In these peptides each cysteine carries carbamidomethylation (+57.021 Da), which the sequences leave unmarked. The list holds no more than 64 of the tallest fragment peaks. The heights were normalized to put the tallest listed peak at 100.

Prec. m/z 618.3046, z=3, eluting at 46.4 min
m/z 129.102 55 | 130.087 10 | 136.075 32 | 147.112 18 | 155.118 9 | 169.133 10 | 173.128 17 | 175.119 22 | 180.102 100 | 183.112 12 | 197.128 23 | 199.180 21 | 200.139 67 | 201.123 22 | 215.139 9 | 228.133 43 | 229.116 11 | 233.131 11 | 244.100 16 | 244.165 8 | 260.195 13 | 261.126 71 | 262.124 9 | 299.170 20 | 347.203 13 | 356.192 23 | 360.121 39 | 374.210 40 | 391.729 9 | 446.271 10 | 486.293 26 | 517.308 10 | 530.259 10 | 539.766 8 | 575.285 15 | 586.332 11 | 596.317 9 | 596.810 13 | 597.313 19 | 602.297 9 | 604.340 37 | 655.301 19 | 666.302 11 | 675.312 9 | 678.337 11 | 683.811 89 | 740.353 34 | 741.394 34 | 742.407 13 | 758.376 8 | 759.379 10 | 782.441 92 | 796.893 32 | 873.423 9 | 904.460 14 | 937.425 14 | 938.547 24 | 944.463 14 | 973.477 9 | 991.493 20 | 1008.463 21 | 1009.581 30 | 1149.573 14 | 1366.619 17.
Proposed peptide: LM(+15.99)LIGCGTSYHSAVATR [0.99]
Mods: oxidation on M2
Share of listed intensity explained: 38%
Cleavages seen: 13 of 16
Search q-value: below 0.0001
Protein match: glutamine--fructose-6-phosphate transaminase (isomerizing) (100122547, A0A7M7IND0)
Residues: 380-396
Species: Nasonia vitripennis
Fragment ions:
* 136.075 = imm. Y
* 175.119 = y1
* 197.128 = b2-CH4SO
* 233.131 = a2
* 261.126 = b2
* 347.203 = y3
* 374.210 = b3
* 446.271 = y4
* 517.308 = y5
* 575.285 = y11(2+)
* 586.332 = y6-H2O
* 604.340 = y6
* 655.301 = y12(2+)
* 683.811 = y13(2+)
* 740.353 = y14(2+)
* 741.394 = y7
* 796.893 = y15(2+)
* 904.460 = y8
* 973.477 = y9-H2O
* 991.493 = y9
* 1366.619 = y13

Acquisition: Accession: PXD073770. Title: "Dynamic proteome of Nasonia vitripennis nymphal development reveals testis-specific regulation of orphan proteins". Species sampled: Nasonia vitripennis. Proteolysis was carried out with trypsin. MS used: Q Exactive HF.